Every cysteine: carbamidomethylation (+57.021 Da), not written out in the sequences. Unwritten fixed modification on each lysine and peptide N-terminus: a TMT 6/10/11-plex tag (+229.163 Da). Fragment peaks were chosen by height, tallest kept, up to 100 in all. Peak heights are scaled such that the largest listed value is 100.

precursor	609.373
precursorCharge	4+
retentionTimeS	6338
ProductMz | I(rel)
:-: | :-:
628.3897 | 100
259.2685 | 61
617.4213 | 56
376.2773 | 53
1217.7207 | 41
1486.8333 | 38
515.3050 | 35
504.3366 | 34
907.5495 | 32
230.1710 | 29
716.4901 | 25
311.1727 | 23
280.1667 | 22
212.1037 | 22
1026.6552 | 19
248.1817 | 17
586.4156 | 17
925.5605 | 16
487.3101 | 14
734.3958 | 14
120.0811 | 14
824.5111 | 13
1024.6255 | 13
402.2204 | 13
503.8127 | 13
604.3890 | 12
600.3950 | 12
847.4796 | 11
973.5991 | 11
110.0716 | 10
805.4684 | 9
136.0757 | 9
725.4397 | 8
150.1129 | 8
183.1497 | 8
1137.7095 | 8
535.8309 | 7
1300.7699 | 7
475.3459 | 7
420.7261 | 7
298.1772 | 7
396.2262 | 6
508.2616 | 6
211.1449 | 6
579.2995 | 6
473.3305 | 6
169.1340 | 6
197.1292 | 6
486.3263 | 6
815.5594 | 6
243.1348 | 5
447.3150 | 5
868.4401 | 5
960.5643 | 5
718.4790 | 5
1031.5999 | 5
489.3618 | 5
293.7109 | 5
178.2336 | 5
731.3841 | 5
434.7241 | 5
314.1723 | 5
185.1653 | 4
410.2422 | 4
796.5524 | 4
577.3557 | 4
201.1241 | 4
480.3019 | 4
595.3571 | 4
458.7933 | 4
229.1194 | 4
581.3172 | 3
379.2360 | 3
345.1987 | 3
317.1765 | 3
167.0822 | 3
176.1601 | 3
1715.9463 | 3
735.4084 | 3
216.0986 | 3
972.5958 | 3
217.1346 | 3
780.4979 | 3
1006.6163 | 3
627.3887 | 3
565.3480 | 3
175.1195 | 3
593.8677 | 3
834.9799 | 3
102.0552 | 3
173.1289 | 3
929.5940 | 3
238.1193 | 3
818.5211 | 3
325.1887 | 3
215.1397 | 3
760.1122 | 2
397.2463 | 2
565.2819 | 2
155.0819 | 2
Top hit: GDLIPVTVIEAAPNVVLQK
Est. probability: 99%
Theoretical neutral mass: 2433.4612 Da | Explained intensity: 57% | Bond coverage: 15 of 18 | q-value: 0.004 | Source protein: Large ribosomal subunit protein uL3 (rplC, P42920) | Position in protein: 20-38 | Organism: Bacillus subtilis | Measured neutral mass: 2433.463 Da | Peptide ends: one end was not made by the enzyme | Residues whose order the peaks leave open: G1-D2, E10-A12
Fragment assignments:
m/z 376.2773: y1
m/z 504.3366: y2
m/z 617.4213: y3
m/z 716.4901: y4
m/z 815.5594: y5
m/z 929.5940: y6
m/z 1026.6552: y7
m/z 402.2204: b2
m/z 515.3050: b3
m/z 628.3897: b4
m/z 725.4397: b5
m/z 824.5111: b6
m/z 925.5605: b7
m/z 1024.6255: b8
m/z 1137.7095: b9
m/z 486.3263: y2-H2O
m/z 600.3950: y3-NH3
m/z 907.5495: b7-H2O
m/z 1006.6163: b8-H2O
m/z 487.3101: a3
m/z 169.1340: internal PV-CO
m/z 173.1289: internal VT-CO
m/z 183.1497: internal IP-CO
m/z 197.1292: internal PV
m/z 201.1241: internal VT
m/z 211.1449: internal IP
m/z 212.1037: internal PN
m/z 215.1397: internal IE-CO
m/z 229.1194: internal DL
m/z 243.1348: internal IE
m/z 280.1667: internal PVT-H2O
m/z 298.1772: internal PVT
m/z 311.1727: internal PNV
m/z 314.1723: internal IEA
m/z 397.2463: internal PVTV
m/z 410.2422: internal PNVV
m/z 102.0552: immonium E
m/z 230.1710: tag ion

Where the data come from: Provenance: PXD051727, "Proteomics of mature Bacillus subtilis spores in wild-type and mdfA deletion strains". Material from Bacillus subtilis PY79 was analysed. The proteins had been digested by trypsin. Instrument = Orbitrap Fusion.